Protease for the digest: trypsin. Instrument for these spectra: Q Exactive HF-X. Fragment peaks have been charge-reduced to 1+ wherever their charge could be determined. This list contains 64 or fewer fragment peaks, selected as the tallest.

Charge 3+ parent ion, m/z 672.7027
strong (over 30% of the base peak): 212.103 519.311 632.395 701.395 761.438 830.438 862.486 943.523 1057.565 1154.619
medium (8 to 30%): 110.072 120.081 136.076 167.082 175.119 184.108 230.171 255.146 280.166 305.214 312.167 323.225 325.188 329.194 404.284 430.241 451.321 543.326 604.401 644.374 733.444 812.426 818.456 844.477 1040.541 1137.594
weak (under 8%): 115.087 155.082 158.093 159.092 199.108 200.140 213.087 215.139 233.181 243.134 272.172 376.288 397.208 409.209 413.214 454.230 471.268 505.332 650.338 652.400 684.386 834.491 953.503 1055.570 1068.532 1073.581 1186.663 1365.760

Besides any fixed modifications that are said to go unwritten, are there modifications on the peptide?
Yes. On the peptide: a TMTpro tag on the N-terminus.

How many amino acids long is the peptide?
16 residues.

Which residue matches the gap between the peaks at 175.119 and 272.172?
A difference of 97.053 is observed; it matches proline (P), residue mass 97.053.

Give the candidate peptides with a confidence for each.
(tmtpro)-VDIETPNLEGTLTGPR
How sure: 0.99
Close rivals: none

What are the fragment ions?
{"155.082": "int. GP", "158.093": "y1-NH3+", "175.119": "y1+", "184.108": "int. PN-CO", "199.108": "int. TP", "212.103": "int. PN", "215.139": "int. TL", "243.134": "int. IE", "255.146": "y2-NH3+", "272.172": "y2+", "305.214": "intact tag", "312.167": "y3-NH3+", "325.188": "int. PNL", "329.194": "y3+", "376.288": "a1+", "404.284": "b1+", "413.214": "y4-NH3+", "430.241": "y4+", "454.230": "int. PNLE", "519.311": "b2+", "543.326": "y5+", "604.401": "a3+", "632.395": "b3+", "644.374": "y6+", "701.395": "y7+", "733.444": "a4+", "761.438": "b4+", "812.426": "y8-H2O+", "830.438": "y8+", "834.491": "a5+", "844.477": "b5-H2O+", "862.486": "b5+", "943.523": "y9+", "1040.541": "y10-NH3+", "1055.570": "b7-H2O+", "1057.565": "y10+", "1073.581": "b7+", "1137.594": "y11-NH3+", "1154.619": "y11+", "1186.663": "b8+"}

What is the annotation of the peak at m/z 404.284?
The ion b1+ gives the peak at m/z 404.284; it corresponds to the first residue (V), charge 1+.

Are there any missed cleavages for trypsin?
No site was missed.